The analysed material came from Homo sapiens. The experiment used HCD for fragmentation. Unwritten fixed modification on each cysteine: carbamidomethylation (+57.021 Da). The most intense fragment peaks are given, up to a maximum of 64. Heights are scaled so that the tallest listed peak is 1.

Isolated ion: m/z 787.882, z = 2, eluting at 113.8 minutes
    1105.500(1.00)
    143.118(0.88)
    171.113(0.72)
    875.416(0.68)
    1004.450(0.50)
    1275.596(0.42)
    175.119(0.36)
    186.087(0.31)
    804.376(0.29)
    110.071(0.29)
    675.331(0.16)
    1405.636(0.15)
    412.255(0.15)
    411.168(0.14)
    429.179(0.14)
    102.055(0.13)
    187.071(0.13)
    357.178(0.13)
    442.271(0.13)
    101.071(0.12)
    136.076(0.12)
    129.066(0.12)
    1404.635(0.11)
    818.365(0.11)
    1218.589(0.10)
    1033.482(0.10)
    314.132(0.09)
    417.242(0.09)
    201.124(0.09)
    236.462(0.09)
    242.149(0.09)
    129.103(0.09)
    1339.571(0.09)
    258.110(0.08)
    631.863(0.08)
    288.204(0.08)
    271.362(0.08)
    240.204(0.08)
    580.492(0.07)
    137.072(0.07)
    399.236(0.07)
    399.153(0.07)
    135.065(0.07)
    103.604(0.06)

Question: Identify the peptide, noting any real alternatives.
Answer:
#1 AVEGLTEAEEEELR: 0.99

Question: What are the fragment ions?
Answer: 102.055 immonium E | 143.118 a2+ | 171.113 b2+ | 175.119 y1+ | 187.071 int. EG | 288.204 y2+ | 357.178 b4+ | 399.236 y3-H2O+ | 417.242 y3+ | 675.331 y5+ | 804.376 y6+ | 875.416 y7+ | 1004.450 y8+ | 1105.500 y9+ | 1218.589 y10+ | 1275.596 y11+ | 1404.635 y12+ | 1405.636 y12+ 13C

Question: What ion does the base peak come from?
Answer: Peak m/z 1105.500 -> y9+: the last 9 residues (TEAEEEELR), charge 1+.

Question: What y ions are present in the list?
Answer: y1, y2, y3, y5, y6, y7, y8, y9, y10, y11 and y12.

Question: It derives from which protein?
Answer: Tumor protein D54 (TPD52L2, O43399), residues 37 to 50.

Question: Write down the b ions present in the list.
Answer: b2 and b4.